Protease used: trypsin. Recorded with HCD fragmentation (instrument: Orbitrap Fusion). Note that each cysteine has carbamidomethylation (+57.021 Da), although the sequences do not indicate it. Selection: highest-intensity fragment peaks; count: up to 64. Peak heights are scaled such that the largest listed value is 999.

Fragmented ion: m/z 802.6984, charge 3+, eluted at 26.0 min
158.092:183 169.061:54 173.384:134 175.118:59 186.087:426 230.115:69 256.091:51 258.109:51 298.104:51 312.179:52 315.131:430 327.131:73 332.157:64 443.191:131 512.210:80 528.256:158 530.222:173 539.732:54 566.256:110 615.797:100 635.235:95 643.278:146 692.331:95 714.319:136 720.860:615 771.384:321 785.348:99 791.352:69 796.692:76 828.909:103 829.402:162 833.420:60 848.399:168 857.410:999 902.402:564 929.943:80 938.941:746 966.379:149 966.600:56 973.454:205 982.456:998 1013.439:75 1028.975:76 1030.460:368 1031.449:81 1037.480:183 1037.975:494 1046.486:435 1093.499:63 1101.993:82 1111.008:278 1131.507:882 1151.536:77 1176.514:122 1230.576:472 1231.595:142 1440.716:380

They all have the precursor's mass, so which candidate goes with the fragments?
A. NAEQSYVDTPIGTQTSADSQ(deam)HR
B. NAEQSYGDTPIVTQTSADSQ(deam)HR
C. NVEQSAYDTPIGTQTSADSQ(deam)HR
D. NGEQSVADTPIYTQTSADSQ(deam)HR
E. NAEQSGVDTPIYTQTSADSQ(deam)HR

Answer: B

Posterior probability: 0.95
Fragment matches: [(175.118, "y1"), (312.179, "y2"), (528.256, "y4"), (643.278, "y5"), (714.319, "y6"), (902.402, "y8"), (1030.460, "y9"), (1131.507, "y10"), (566.256, "y10 2+"), (1230.576, "y11"), (615.797, "y11 2+"), (1440.716, "y13"), (720.860, "y13 2+"), (771.384, "y14 2+"), (857.410, "y16 2+"), (938.941, "y17 2+"), (982.456, "y18 2+"), (1046.486, "y19 2+"), (1111.008, "y20 2+"), (186.087, "b2"), (315.131, "b3"), (443.191, "b4"), (530.222, "b5"), (966.379, "b9"), (1176.514, "b11"), (1013.439, "y9-NH3"), (848.399, "y16-H2O 2+"), (929.943, "y17-H2O 2+"), (973.454, "y18-H2O 2+"), (1037.480, "y19-H2O 2+"), (1037.975, "y19-NH3 2+"), (1101.993, "y20-H2O 2+"), (169.061, "b2-NH3"), (298.104, "b3-NH3"), (512.210, "b5-H2O"), (158.092, "a2"), (796.692, "prec-H2O 3+"), (230.115, "TQ internal"), (258.109, "EQ internal")]